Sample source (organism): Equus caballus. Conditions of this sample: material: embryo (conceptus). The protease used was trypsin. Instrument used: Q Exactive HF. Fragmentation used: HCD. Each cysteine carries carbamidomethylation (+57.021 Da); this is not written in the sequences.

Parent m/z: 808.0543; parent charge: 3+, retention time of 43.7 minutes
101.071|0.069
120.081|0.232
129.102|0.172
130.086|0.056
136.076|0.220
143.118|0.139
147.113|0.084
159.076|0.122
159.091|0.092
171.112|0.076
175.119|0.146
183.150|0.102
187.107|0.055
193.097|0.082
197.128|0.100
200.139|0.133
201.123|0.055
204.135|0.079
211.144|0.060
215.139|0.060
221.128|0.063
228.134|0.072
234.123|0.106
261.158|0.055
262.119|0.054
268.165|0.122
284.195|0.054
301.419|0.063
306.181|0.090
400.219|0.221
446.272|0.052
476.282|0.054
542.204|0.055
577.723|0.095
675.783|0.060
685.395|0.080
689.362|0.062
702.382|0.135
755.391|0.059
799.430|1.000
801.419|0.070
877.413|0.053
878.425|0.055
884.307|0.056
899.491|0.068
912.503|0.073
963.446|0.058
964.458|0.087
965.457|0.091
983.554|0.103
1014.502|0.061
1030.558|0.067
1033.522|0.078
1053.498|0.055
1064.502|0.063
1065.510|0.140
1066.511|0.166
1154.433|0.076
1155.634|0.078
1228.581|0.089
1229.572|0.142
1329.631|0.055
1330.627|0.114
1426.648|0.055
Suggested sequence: ASCSDSEFAQALTAAIPPESLTR
Reliability: 0.90
Mods: only the fixed ones
Molecular formula: C102H164N28O38S
Mass error: -2.9 ppm
Share of listed intensity explained: 36%
Bond coverage: 10 of 22
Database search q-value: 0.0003
Neutral mass: 2421.141 Da
Marked peaks: 175.119 (y1+) | 476.282 (y4+) | 702.382 (y6+) | 799.430 (y7+) | 400.219 (y7++) | 912.503 (y8+) | 983.554 (y9+) | 1155.634 (y11+) | 159.076 (b2+) | 884.307 (b8+) | 1154.433 (b11+) | 101.071 (Imm-Q) | 120.081 (Imm-F)